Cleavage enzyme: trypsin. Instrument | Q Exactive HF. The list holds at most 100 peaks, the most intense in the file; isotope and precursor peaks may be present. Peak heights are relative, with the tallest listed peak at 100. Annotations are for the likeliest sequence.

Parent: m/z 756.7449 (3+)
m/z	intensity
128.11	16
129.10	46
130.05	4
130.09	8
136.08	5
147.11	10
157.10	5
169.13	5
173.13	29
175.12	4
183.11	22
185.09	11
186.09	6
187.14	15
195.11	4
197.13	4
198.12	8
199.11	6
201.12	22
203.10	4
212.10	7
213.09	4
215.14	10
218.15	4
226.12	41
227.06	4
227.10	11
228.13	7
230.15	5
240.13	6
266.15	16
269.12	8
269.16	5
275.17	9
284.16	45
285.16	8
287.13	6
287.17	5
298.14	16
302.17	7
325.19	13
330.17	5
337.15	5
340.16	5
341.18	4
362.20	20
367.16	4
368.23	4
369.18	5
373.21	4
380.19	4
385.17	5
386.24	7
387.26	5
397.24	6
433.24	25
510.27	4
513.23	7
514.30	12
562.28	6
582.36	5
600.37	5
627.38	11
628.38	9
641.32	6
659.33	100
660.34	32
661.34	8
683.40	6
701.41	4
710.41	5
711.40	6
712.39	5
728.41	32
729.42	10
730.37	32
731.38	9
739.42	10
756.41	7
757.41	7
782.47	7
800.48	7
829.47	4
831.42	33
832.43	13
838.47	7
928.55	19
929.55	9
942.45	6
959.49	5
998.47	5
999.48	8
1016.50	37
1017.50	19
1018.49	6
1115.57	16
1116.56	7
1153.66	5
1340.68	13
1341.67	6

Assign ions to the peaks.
{"129.10": "y1-H2O", "130.09": "y1-NH3", "147.11": "y1", "157.10": "int VG", "173.13": "a2", "183.11": "b2-H2O", "185.09": "int TT-H2O", "186.09": "int GQ", "187.14": "int TL-CO", "197.13": "int TL-H2O", "198.12": "int QP-CO", "199.11": "int PE-CO", "201.12": "b2", "203.10": "int TT", "215.14": "int TL", "218.15": "y2", "226.12": "int QP", "227.10": "int PE", "228.13": "int VQ", "230.15": "int TK", "269.12": "int GQT-H2O", "269.16": "int GTK-H2O", "275.17": "y3", "284.16": "b3-H2O", "285.16": "b3-H2O M+1", "287.13": "int GQT", "287.17": "int GTK", "298.14": "int APE", "302.17": "b3", "325.19": "int VQP", "330.17": "y7++", "362.20": "y4", "369.18": "int APEA", "373.21": "int TTLG", "385.17": "int PEAS", "386.24": "int GTKV", "397.24": "b4-H2O", "433.24": "y5", "510.27": "int PQVGQ", "513.23": "int PEASGA", "562.28": "y6", "641.32": "y7-H2O", "659.33": "y7", "660.34": "y7 M+1", "661.34": "y7 M+2", "683.40": "b7-H2O", "701.41": "b7", "730.37": "y8", "731.38": "y8 M+1", "782.47": "b8-H2O", "831.42": "y9", "832.43": "y9 M+1", "928.55": "b9", "929.55": "b9 M+1", "942.45": "y10-NH3", "959.49": "y10", "1016.50": "y11", "1017.50": "y11 M+1", "1115.57": "y12", "1153.66": "b11", "1340.68": "y14"}

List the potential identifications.
1) VTTLGTKVQPQVGQTAPEASGAK (very high, 98%)